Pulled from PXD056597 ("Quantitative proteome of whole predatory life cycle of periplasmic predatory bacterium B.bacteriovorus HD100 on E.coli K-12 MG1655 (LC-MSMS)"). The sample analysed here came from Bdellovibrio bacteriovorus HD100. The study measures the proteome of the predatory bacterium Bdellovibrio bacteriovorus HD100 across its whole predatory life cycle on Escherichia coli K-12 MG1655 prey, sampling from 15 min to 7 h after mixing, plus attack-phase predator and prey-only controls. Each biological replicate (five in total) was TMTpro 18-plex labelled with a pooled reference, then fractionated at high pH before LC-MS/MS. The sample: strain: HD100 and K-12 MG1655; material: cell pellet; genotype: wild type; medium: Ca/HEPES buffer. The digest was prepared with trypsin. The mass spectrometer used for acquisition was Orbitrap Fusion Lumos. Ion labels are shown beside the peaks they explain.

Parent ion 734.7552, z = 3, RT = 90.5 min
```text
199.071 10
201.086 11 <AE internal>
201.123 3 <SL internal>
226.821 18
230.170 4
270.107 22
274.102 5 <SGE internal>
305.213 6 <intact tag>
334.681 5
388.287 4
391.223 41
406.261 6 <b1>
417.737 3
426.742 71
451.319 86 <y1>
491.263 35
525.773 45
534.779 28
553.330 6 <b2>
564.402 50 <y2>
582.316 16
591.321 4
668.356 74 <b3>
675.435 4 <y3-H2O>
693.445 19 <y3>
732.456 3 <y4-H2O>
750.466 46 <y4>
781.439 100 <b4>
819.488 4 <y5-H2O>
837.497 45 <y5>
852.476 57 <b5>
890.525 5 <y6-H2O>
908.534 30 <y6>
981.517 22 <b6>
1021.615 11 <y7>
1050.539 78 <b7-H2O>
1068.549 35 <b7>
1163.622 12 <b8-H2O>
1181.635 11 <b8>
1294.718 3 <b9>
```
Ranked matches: {"[TMTpro]-TFDLAESLLASGELK[TMTpro]": "secure, 99%"}
Modifications: a TMTpro tag on the N-terminus and a TMTpro tag on K15
Calculated monoisotopic mass: 2201.2440 Da
Precursor error: -0.1 ppm
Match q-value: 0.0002
Order not fixed by the main ion series: none